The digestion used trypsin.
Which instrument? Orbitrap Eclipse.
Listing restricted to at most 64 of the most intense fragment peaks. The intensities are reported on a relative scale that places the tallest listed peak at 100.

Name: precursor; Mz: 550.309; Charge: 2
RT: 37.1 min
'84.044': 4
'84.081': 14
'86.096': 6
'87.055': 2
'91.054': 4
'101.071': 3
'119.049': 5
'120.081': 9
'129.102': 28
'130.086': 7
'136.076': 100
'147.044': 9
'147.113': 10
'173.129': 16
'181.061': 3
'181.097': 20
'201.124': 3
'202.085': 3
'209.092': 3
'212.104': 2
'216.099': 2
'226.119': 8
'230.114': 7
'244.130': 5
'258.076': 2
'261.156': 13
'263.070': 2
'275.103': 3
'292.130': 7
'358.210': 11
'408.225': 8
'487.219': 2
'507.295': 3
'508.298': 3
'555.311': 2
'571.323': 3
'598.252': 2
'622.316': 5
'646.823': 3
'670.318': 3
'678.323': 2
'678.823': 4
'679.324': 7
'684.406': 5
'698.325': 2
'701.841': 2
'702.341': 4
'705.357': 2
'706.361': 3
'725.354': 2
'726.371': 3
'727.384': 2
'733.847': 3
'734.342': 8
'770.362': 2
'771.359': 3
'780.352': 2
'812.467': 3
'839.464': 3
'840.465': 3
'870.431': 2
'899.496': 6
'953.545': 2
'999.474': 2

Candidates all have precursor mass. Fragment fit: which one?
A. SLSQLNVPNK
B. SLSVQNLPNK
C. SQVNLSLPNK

The answer is A.

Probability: 0.99
Interpreted peaks:
immonium Q-NH3 84.044
immonium K-NH3 84.081
immonium L/I 86.096
immonium N 87.055
immonium Q 101.071
y(1)-H2O 129.102
y(1)-NH3 130.086
y(1) 147.113
a(2) 173.129
b(2) 201.124
y(2)-NH3 244.130
y(2) 261.156
y(3) 358.210
y(5) 571.323
y(6) 684.406
y(7) 812.467
b(8) 839.464
y(8) 899.496